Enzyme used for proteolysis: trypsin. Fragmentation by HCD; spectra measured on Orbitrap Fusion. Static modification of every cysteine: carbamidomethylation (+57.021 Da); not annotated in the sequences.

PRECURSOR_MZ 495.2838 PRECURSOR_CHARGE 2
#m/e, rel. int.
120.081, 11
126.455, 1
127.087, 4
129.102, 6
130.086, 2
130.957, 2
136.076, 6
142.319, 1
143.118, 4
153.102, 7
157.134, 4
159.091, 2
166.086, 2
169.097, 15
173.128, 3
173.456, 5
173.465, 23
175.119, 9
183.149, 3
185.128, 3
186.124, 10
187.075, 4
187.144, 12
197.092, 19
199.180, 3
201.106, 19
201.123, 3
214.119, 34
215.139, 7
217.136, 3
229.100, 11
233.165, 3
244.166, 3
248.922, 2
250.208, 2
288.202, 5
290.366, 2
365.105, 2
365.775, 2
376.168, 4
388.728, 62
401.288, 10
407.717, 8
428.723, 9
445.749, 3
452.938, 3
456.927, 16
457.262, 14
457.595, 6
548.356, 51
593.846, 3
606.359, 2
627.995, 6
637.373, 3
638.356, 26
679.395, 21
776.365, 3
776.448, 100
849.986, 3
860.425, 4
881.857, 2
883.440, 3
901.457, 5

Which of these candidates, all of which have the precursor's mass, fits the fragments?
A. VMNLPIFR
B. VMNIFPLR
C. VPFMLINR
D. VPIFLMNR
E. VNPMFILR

Candidate E: VNPMFILR.

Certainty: 0.99
Ions assigned:
| m/z | ion |
|---|---|
| 776.448 | y6 |
| 388.728 | y6^2 |
| 548.356 | y4 |
| 214.119 | b2 |
| 679.395 | y5 |
| 201.106 | int(PM-CO) |
| 197.092 | b2-NH3 |
| 229.100 | int(PM) |
| 120.081 | imm F |
| 186.124 | a2 |
| 401.288 | y3 |
| 175.119 | y1 |
| 288.202 | y2 |
| 376.168 | int(PMF) |
| 445.749 | y7^2 |